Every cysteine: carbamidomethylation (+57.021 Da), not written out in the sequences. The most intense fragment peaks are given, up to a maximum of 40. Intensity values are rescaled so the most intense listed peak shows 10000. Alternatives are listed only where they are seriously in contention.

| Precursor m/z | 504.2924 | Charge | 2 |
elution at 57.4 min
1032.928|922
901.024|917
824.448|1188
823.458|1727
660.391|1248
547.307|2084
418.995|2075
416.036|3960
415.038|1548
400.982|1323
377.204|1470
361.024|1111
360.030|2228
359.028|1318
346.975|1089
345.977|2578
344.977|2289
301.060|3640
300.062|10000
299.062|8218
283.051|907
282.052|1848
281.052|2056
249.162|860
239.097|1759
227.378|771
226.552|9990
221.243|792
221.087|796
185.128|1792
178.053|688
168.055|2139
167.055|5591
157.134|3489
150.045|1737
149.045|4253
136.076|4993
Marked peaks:
136.076: imm(Y)
157.134: a2
185.128: b2
377.204: y3
547.307: y5
660.391: y6
823.458: y7
First choice: ALYLGLTEK (99%)
PTMs: none
Theoretical neutral mass: 1006.5699 Da
Error: +0.3 ppm
Share of listed intensity explained: 18%
Backbone bonds with an ion: 4 of 8
Protein match: pullulanase (Ferpe_1793, H9UEA3)
Species: Fervidobacterium pennivorans
Neutral mass: 1006.570 Da
Residues whose order the peaks leave open: A1-L2, G5-L6, T7-K9

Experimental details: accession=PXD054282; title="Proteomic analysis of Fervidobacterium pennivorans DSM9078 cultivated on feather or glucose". Sample source (organism): Fervidobacterium pennivorans DSM 9078. Digestion was done with trypsin. MS instrument: Orbitrap Exploris 480.